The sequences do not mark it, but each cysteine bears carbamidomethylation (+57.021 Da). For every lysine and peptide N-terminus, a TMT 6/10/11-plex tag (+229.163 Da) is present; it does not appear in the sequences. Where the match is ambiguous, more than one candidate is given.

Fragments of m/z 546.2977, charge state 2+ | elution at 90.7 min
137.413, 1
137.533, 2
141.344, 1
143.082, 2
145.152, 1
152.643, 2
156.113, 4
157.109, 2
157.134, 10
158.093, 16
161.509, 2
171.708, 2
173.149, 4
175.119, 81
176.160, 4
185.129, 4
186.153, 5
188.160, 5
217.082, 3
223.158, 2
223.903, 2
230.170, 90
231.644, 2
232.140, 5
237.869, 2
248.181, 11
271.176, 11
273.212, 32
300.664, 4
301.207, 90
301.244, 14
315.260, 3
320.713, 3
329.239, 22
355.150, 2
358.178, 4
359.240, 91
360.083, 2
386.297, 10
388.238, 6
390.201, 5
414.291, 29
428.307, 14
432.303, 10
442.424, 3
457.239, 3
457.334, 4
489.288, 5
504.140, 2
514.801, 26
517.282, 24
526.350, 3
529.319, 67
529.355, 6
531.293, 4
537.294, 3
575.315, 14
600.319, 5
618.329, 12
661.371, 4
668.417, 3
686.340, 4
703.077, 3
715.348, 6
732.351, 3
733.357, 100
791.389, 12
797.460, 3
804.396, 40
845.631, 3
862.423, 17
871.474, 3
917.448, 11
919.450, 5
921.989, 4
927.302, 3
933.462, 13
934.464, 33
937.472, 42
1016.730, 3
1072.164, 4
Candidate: ASETDALR (prob. 0.99)
PTMs: only the fixed ones
Matched intensity: 59%
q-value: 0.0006
Protein: Eukaryotic translation initiation factor 4 gamma 3 (EIF4G3, O43432)
Position in protein: 1085-1092
Taxon: Homo sapiens
Order not fixed by the main ion series: none
Peak labels: 175.119 y1, 359.240 y3, 575.315 y5, 791.389 y7, 301.207 b1, 388.238 b2, 517.282 b3, 618.329 b4, 733.357 b5, 804.396 b6, 157.109 y1-H2O, 158.093 y1-NH3, 271.176 y2-NH3, 457.239 y4-NH3, 686.340 y6-H2O, 600.319 b4-H2O, 715.348 b5-H2O, 273.212 a1, 489.288 a3, 537.294 parent-H2O^2, 157.134 internal AL-CO, 185.129 internal AL, 217.082 internal SE, 230.170 intact tag

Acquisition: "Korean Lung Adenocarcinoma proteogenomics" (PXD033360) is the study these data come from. The sample derives from Homo sapiens. Digestion was done with trypsin. Instrument = Q Exactive; fragmentation = HCD.